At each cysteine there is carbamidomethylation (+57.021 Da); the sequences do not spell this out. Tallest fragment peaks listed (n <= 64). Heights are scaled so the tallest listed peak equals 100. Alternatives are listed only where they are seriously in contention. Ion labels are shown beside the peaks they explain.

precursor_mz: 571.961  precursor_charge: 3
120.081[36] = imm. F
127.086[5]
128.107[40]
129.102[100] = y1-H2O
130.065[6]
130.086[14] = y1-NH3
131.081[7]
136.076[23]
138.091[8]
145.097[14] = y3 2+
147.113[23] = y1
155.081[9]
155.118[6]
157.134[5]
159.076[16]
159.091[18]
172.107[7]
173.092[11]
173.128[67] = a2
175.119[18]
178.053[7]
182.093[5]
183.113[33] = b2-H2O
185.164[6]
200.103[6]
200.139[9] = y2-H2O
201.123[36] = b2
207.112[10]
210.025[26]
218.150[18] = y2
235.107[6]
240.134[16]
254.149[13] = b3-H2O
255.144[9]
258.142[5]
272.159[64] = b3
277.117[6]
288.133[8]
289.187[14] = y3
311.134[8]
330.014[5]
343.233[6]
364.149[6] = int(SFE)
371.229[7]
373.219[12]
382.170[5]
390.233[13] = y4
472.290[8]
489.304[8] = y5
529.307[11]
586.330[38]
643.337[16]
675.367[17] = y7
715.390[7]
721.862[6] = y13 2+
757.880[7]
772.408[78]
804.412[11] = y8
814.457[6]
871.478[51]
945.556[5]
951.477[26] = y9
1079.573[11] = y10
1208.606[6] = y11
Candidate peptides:
* VTASFEKFEGEVTAAK (99%)
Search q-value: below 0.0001

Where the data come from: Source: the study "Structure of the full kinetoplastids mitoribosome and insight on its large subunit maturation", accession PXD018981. Organisms in this study: Leishmania tarentolae and Trypanosoma cruzi cruzi. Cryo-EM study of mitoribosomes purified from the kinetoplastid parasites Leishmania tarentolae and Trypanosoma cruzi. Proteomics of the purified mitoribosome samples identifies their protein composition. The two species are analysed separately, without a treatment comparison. Digestion protease: trypsin. MS/MS on Q Exactive, fragmentation by HCD.